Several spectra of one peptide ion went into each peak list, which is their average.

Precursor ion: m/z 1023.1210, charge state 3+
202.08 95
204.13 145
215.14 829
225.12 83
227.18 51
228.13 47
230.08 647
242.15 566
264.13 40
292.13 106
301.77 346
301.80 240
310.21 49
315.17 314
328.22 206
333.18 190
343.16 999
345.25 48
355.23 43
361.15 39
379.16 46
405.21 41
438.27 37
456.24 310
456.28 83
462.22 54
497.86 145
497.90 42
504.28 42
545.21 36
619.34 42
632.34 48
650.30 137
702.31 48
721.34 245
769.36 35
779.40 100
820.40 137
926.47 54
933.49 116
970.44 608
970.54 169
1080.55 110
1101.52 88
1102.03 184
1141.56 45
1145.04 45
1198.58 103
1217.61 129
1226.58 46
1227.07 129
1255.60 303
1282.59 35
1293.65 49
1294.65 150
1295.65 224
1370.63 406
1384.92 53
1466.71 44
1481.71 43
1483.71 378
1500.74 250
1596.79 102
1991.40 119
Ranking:
1. TLLQYS(ph)PSSTNS(ph)QPWHFIVASTEEGK, probability 0.25
2. TLLQYS(ph)PSST(ph)NSQPWHFIVASTEEGK, probability 0.15
3. TLLQYS(ph)PS(ph)STNSQPWHFIVASTEEGK, probability 0.15
4. TLLQYS(ph)PSS(ph)TNSQPWHFIVASTEEGK, probability 0.15
5. something unlisted, probability 0.30
Too few site-determining ions to place the modification firmly.
Fragment matches, taking the likeliest candidate: 215.14 [b2], 315.17 [y3-18], 1500.74 [y13], 721.34 [y7], 328.22 [b3], 333.18 [y3], 204.13 [y2], 820.40 [y8], 650.30 [y6], 1217.61 [y11], 933.49 [y9], 1080.55 [y10], 456.28 [b4], 462.22 [y4], 310.21 [b3-18], 355.23 [int. LLQ], 619.34 [b5], 405.21 [int. LQY], 438.27 [b4-18]

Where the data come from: The sample was prepared from Escherichia coli. Peptide fragmentation: HCD.